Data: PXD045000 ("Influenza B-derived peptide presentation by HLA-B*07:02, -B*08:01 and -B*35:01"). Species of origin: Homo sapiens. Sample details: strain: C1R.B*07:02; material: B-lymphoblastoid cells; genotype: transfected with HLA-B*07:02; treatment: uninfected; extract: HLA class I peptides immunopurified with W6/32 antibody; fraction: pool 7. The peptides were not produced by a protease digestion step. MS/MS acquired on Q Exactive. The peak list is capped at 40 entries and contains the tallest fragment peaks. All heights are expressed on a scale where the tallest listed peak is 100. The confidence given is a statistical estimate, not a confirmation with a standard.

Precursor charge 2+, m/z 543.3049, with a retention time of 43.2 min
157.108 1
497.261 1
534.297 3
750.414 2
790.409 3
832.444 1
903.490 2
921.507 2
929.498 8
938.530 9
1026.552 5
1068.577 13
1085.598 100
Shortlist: {"RPGWPRGLF": "90%"}
Modifications: none
Chemical formula: C52H76N16O10
Calculated mass: 1084.5930 Da
Bond coverage: 4 of 8
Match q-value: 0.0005
Protein match: Tetratricopeptide repeat protein 31 (TTC31, Q49AM3)
Position in protein: 369-377
Species: Homo sapiens
Stretches of unproven order: G3-W4, P5-R6, G7-F9
Interpreted peaks:
157.108 1 n/a
497.261 1 b4
534.297 3 prec-H2O^2
750.414 2 b6
790.409 3 b7-NH3
832.444 1 y7
903.490 2 b8-NH3
921.507 2 n/a
929.498 8 y8
938.530 9 n/a
1026.552 5 n/a
1068.577 13 n/a
1085.598 100 prec